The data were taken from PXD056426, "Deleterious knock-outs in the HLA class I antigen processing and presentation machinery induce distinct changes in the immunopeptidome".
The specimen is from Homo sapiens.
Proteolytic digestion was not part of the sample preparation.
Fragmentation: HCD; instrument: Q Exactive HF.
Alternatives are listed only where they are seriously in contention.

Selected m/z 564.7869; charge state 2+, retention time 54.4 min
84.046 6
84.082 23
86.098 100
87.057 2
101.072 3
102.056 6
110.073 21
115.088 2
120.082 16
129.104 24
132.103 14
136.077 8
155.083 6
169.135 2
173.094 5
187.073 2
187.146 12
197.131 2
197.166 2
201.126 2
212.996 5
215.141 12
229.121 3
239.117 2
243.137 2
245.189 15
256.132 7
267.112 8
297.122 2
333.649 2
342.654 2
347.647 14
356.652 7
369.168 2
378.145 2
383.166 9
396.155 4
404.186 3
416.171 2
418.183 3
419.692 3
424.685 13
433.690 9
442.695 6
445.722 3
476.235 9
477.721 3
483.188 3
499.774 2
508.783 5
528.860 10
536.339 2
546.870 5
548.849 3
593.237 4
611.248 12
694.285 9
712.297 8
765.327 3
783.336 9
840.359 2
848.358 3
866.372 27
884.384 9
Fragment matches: 132.103 [y1]; 245.189 [y2]; 267.112 [b2]; 396.155 [b3]; 483.188 [b4]; 611.248 [b5]; 712.297 [b6]; 356.652 [b6(2+)]; 783.336 [b7]; 884.384 [b8]; 442.695 [b8(2+)]; 378.145 [b3-H2O]; 593.237 [b5-H2O]; 297.122 [b5-H2O(2+)]; 694.285 [b6-H2O]; 347.647 [b6-H2O(2+)]; 765.327 [b7-H2O]; 383.166 [b7-H2O(2+)]; 866.372 [b8-H2O]; 433.690 [b8-H2O(2+)]; 239.117 [a2]; 155.083 [TA-H2O internal]; 173.094 [TA internal]; 187.146 [TL-CO internal]; 197.131 [TL-H2O internal]; 215.141 [TL internal]; 84.046 [Imm-E-H2O]; 86.098 [Imm-L/I]; 101.072 [Imm-Q]; 102.056 [Imm-E]; 110.073 [Imm-H]
Ranked matches:
#1 HEESQTATLL [near certain, 99%]
Precursor mass error: +11.8 ppm | Explained intensity: 66% | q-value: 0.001 | Precursor neutral mass: 1127.559 Da | Residues whose order the peaks leave open: H1-E2